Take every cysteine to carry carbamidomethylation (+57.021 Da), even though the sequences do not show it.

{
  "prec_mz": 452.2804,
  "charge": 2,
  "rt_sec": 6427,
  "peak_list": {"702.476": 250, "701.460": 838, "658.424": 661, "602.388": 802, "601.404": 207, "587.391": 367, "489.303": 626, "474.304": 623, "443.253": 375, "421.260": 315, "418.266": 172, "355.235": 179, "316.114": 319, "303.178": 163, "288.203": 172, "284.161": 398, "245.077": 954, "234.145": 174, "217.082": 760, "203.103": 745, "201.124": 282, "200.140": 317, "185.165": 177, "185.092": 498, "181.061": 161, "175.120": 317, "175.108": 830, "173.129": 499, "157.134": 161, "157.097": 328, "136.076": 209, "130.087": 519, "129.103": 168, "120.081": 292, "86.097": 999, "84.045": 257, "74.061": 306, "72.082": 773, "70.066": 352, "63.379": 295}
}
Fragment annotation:
234.145	y2 +SK
418.266	y4 +AL
489.303	y5 +A
602.388	y6 +I
701.460	y7 +V
203.103	b2 +TT
129.103	y1-H2O
130.087	y1-NH3
201.124	y4-NH3²⁺
185.092	b2-H2O
284.161	b3-H2O
74.061	a1
175.108	a2
355.235	VIAA internal
72.082	immonium V
86.097	immonium L/I
Assignment: TTVIAALSK
Reliability: 0.99
Modifications: none
Formula: C40H74N10O13
Calculated mass: 902.5437 Da
Error: +2.8 ppm
Matched intensity: 49%
Backbone bonds with an ion: 5 of 8
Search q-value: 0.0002
Observed mass: 902.546 Da
Stretches of unproven order: A6-L7, S8-K9

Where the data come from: The proteins had been digested by trypsin. Spectra from Q Exactive, fragmentation method HCD.